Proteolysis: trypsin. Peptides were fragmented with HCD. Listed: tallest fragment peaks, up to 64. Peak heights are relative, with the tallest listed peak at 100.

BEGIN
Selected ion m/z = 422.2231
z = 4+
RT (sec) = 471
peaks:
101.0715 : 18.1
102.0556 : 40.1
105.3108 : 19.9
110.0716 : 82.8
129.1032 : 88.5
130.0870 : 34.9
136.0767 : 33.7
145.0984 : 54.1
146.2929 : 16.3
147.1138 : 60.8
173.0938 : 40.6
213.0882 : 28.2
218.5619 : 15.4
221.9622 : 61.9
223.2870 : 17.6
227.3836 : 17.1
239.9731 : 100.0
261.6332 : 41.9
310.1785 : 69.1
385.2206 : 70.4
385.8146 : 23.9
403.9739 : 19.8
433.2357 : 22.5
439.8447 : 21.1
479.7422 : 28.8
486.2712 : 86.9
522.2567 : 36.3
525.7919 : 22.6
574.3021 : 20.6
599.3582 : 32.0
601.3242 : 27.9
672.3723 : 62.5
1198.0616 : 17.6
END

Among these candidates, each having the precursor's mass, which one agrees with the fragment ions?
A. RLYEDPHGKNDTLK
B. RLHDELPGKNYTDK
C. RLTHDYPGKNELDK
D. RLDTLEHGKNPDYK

Answer: D

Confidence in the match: 99%
Peak assignments: 129.1032 [y(1)-H2O] | 486.2712 [b(4)] | 110.0716 [imm(H)] | 385.2206 [b(3)] | 310.1785 [y(2)] | 147.1138 [y(1)] | 261.6332 [y(4)^2] | 102.0556 [imm(E)] | 522.2567 [y(4)] | 130.0870 [y(1)-NH3] | 136.0767 [imm(Y)] | 599.3582 [b(5)] | 479.7422 [y(8)^2] | 213.0882 [int PD] | 525.7919 [b(9)^2] | 433.2357 [b(7)^2] | 574.3021 [b(10)-NH3^2]